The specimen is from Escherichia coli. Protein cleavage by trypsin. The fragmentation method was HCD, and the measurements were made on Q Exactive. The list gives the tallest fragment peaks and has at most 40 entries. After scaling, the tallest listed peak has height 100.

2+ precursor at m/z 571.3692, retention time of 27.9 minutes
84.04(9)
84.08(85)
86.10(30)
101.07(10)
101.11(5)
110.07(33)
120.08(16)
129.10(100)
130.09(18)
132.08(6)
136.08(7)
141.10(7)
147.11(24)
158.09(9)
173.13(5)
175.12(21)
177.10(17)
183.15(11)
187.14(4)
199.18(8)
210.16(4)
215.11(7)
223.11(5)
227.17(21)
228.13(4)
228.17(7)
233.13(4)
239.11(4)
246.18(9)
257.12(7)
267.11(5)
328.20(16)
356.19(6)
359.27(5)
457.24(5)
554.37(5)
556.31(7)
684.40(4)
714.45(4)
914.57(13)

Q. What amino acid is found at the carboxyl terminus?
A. It is lysine (K).

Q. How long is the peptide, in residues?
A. It contains 10 residues.

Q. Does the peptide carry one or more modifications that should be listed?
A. None to report.

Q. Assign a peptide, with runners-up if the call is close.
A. KVTVQQVLVK
Certainty: near certain, 99%

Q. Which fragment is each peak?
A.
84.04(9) imm Q-NH3
84.08(85) imm K-NH3
86.10(30) imm L/I
101.07(10) imm Q
101.11(5) a1
110.07(33) ?
120.08(16) ?
129.10(100) y1-H2O
130.09(18) y1-NH3
132.08(6) ?
136.08(7) ?
141.10(7) ?
147.11(24) y1
158.09(9) ?
173.13(5) ?
175.12(21) ?
177.10(17) ?
183.15(11) ?
187.14(4) ?
199.18(8) ?
210.16(4) b2-H2O
215.11(7) ?
223.11(5) ?
227.17(21) ?
228.13(4) ?
228.17(7) b2
233.13(4) ?
239.11(4) ?
246.18(9) y2
257.12(7) ?
267.11(5) ?
328.20(16) ?
356.19(6) internal-VQQ
359.27(5) y3
457.24(5) internal-TVQQ
554.37(5) ?
556.31(7) ?
684.40(4) b6
714.45(4) y6
914.57(13) y8

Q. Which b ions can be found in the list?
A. b2 and b6.

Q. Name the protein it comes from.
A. Adenine deaminase (ade, Q7A9L5), residues 351 to 360.